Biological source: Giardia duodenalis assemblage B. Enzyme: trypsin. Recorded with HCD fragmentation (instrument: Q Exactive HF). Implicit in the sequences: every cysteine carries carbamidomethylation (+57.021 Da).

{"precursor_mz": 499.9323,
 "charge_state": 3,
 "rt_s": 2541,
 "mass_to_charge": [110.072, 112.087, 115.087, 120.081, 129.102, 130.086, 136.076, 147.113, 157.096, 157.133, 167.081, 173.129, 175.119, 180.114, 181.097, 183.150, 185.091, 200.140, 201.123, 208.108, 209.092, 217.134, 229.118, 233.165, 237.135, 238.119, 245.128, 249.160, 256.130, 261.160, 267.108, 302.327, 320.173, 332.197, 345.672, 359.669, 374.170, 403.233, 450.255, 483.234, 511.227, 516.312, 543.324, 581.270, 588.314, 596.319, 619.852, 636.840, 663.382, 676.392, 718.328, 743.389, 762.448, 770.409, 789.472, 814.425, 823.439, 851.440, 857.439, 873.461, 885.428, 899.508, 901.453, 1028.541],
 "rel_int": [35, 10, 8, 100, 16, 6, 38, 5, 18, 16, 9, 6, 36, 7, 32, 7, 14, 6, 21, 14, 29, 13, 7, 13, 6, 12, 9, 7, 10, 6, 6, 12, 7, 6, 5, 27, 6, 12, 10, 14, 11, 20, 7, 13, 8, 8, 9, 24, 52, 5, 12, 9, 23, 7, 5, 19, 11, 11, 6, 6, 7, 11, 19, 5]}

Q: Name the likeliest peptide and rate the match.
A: QPPFEHVFLIDR (confidence 99%)

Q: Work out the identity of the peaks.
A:
175.119 → y1
403.233 → y3
516.312 → y4
663.382 → y5
332.197 → y5++
762.448 → y6
899.508 → y7
450.255 → y7++
1028.541 → y8
588.314 → y9++
636.840 → y10++
208.108 → b2-H2O
209.092 → b2-NH3
581.270 → b5-H2O
718.328 → b6-H2O
359.669 → b6-H2O++
483.234 → b8-NH3++
596.319 → b10-NH3++
201.123 → internal ID-CO
217.134 → internal PF-CO
229.118 → internal ID
233.165 → internal FL-CO
237.135 → internal HV
245.128 → internal PF
261.160 → internal FL
267.108 → internal EH
374.170 → internal PFE
511.227 → internal PFEH
110.072 → immonium H
112.087 → immonium R-NH3
120.081 → immonium F

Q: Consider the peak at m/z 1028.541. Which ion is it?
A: m/z 1028.541 is labelled y8, which refers to the last 8 residues (EHVFLIDR), charge 1+.

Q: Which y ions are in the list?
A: y1, y3, y4, y5, y6, y7, y8, y9 and y10.

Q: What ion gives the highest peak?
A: m/z 120.081 corresponds to immonium F, i.e. the immonium ion of phenylalanine.

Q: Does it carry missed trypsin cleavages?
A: It has none.